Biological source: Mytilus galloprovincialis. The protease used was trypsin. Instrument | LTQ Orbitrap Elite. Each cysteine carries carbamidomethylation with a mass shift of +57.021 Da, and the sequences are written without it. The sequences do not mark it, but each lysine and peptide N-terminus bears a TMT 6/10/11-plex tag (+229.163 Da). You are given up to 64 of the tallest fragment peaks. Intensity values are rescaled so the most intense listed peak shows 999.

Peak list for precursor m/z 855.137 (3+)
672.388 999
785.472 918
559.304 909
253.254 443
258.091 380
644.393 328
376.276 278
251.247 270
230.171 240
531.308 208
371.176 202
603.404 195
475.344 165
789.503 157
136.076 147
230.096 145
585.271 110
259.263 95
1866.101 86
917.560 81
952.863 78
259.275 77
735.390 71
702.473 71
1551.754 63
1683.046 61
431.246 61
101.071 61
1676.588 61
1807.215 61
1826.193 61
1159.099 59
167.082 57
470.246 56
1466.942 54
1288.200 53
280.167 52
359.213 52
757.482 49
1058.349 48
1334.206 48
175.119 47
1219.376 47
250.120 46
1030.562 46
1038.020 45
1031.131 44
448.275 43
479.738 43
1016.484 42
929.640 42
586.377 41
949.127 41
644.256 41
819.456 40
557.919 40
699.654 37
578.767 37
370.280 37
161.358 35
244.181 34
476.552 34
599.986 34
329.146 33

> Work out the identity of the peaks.
101.071 imm(Q), 136.076 imm(Y), 230.096 int(PC-CO), 230.171 tag ion, 258.091 int(PC), 329.146 int(VDN), 371.176 int(IPC), 376.276 y1, 431.246 b3, 470.246 int(PCLV), 475.344 y2, 531.308 a4, 559.304 b4, 585.271 int(PCLVD), 586.377 y3-NH3, 603.404 y3, 644.393 a5, 672.388 b5, 702.473 y4, 757.482 a6, 785.472 b6, 789.503 y5, 917.560 y6

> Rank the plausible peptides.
{"GSGQIIPCLVDNYQSVQVK": "99%"}

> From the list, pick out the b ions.
b3, b4, b5 and b6.

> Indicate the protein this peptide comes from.
Golgi apparatus protein 1 (MGAL_10B091160, A0A8B6HJY5), residues 196 to 214.